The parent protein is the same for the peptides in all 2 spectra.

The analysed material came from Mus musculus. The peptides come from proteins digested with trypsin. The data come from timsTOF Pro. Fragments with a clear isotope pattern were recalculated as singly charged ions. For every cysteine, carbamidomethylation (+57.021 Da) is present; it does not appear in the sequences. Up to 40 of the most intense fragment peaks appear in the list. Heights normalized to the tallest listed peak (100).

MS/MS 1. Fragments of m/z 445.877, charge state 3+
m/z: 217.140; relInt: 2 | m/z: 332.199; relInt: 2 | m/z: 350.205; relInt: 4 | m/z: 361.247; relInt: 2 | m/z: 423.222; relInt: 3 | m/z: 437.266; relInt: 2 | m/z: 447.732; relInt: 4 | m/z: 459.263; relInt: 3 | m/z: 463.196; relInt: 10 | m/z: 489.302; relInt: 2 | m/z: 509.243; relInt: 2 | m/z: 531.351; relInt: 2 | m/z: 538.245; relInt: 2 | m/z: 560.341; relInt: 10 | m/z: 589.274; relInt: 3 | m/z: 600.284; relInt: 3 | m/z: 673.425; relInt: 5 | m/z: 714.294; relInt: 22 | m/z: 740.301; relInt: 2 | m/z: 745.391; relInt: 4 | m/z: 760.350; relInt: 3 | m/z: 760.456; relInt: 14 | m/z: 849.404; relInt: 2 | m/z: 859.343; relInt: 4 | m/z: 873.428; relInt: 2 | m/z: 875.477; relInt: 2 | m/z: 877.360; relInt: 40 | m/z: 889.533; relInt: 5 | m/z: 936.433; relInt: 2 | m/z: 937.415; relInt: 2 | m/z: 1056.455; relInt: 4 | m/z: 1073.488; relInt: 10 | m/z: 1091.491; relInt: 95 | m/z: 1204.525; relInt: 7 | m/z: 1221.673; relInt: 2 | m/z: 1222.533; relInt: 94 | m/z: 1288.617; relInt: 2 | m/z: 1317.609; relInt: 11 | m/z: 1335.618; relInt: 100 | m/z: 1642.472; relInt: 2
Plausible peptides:
- LMK[hydroxyisobutyryl]YGGHGYSH [90%]
Fragment matches: [(463.196, "y4"), (714.294, "y7"), (877.360, "y8"), (1091.491, "y9"), (1222.533, "y10"), (459.263, "b3"), (873.428, "b7"), (859.343, "y8-H2O"), (1073.488, "y9-H2O"), (1204.525, "y10-H2O"), (217.140, "a2"), (1335.618, "precursor"), (509.243, "internal MK[hydroxyisobutyryl]Y")]

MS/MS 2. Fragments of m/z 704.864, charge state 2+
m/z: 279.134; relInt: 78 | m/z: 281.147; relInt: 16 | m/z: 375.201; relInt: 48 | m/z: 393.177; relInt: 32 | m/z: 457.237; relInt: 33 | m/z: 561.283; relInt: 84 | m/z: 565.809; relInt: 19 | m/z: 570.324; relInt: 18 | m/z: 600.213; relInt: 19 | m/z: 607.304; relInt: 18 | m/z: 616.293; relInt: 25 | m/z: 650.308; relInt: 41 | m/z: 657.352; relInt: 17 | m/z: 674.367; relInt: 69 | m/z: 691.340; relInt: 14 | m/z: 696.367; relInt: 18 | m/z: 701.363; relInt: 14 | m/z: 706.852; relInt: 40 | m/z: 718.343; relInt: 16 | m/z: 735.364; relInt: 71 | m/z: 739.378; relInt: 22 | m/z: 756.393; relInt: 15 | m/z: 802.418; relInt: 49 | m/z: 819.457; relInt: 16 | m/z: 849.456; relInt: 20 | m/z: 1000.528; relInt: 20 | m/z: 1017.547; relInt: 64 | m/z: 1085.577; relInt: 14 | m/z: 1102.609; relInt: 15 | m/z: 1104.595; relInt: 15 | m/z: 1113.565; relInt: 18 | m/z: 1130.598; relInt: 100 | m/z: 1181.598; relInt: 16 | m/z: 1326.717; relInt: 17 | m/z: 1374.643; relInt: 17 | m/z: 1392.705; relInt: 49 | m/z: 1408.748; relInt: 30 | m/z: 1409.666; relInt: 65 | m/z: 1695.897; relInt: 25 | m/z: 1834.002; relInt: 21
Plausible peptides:
- NLFWIQK[hydroxyisobutyryl]NPY [90%]
Fragment matches: [(279.134, "y2"), (393.177, "y3"), (607.304, "y4"), (735.364, "y5"), (1181.598, "y8"), (375.201, "b3"), (561.283, "b4"), (674.367, "b5"), (802.418, "b6"), (1130.598, "b8"), (565.809, "b8²⁺"), (718.343, "y5-NH3"), (1113.565, "b8-NH3"), (1102.609, "a8"), (457.237, "internal QK[hydroxyisobutyryl]N"), (570.324, "internal IQK[hydroxyisobutyryl]N")]

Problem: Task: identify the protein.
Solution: N-acetyltaurine hydrolase (Pter, Q60866).

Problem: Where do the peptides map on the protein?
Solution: NLFWIQKNPY (56-65), LMKYGGHGYSH (305-315).

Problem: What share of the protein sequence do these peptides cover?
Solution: They cover 6% of the protein, 21 of its 349 residues.